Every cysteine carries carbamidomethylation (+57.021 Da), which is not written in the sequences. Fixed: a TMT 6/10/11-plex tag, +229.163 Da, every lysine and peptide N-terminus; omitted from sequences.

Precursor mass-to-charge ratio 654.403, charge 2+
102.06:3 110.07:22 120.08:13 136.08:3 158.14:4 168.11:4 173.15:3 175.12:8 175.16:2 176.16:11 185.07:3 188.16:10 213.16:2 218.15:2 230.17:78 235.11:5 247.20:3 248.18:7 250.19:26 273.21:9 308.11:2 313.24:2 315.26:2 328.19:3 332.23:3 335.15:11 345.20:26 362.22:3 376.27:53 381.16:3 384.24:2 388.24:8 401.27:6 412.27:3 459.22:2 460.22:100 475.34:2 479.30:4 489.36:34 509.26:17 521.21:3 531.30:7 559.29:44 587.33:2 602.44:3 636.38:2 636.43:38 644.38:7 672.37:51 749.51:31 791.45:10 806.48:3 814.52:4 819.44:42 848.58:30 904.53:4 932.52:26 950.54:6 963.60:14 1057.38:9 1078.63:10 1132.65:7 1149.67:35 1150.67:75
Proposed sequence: DDVLFLK (confidence 99%)
PTMs: only the fixed ones
Monoisotopic mass: 1306.7902 Da
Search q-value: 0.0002
Species: Nematostella vectensis
Residues the ladder does not order: none
Annotated peaks:
mz,ion
120.08,imm F
213.16,internal-VL
230.17,cleaved tag
328.19,internal-DVL
345.20,b1
376.27,y1
460.22,b2
489.36,y2
531.30,a3
559.29,b3
636.43,y3
644.38,a4
672.37,b4
749.51,y4
791.45,a5
819.44,b5
848.58,y5
904.53,a6
932.52,b6
963.60,y6

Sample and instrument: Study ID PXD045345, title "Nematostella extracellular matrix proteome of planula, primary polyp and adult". Sample origin: Nematostella vectensis. Digestion protease: trypsin. Acquisition was done on Q Exactive.